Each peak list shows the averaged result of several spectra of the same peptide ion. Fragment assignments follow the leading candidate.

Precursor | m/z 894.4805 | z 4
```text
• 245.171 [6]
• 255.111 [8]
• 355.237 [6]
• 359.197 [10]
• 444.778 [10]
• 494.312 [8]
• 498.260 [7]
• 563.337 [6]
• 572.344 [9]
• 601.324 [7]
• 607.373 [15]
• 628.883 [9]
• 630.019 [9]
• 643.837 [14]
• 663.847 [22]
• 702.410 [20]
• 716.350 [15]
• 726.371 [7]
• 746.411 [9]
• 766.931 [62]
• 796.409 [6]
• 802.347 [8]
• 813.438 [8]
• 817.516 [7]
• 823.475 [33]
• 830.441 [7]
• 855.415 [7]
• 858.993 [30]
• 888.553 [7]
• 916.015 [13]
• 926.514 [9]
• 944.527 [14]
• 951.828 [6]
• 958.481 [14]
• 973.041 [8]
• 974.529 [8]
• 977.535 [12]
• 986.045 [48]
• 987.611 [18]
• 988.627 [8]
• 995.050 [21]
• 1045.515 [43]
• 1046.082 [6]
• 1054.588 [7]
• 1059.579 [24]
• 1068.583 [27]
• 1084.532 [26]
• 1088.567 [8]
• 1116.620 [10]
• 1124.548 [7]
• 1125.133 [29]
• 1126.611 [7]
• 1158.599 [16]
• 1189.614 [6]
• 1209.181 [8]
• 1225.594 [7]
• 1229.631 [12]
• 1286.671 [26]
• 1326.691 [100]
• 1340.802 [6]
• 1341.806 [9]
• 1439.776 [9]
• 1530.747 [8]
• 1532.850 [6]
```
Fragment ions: 359.197 -> y3 +DPK; 601.324 -> y5 +EL; 716.350 -> y6 +D; 958.481 -> y8 +EI; 1045.515 -> y9 +S; 1158.599 -> y10 +I; 1229.631 -> y11 +A; 1326.691 -> y12 +P; 663.847 -> y12 2+; 1439.776 -> y13 +L; 607.373 -> b5; 817.516 -> b7 +PL; 888.553 -> b8 +A; 444.778 -> b8 2+; 987.611 -> b9 +V; 494.312 -> b9 2+; 702.410 -> b13 2+; 1532.850 -> b14 +E; 766.931 -> b14 2+; 823.475 -> b15 2+ +L; 858.993 -> b16 2+ +A; 916.015 -> b17 2+ +N; 944.527 -> b18 2+ +G; 630.019 -> b18 3+; 995.050 -> b19 2+ +T; 1068.583 -> b20 2+ +F; 1125.133 -> b21 2+ +L; 1209.181 -> b23 2+ +PA; 572.344 -> b11-H2O 2+; 628.883 -> b12-H2O 2+; 986.045 -> b19-H2O 2+; 1059.579 -> b20-H2O 2+; 1116.620 -> b21-NH3 2+; 498.260 -> internal-PAISE; 988.627 -> b9 13C
Candidate peptides: {"SLLRHPLAVSSLEELANGTFLPAISEIDELDPK": "confident"}
Mods: none
Calculated mass: 3573.8930 Da
Bond coverage: 20 of 32
Order not fixed by the main ion series: S1-H5, P6-L7, S10-E13, E26-I27, E29-L30, D31-K33

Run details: Origin (species): Escherichia coli. Which fragmentation method? HCD.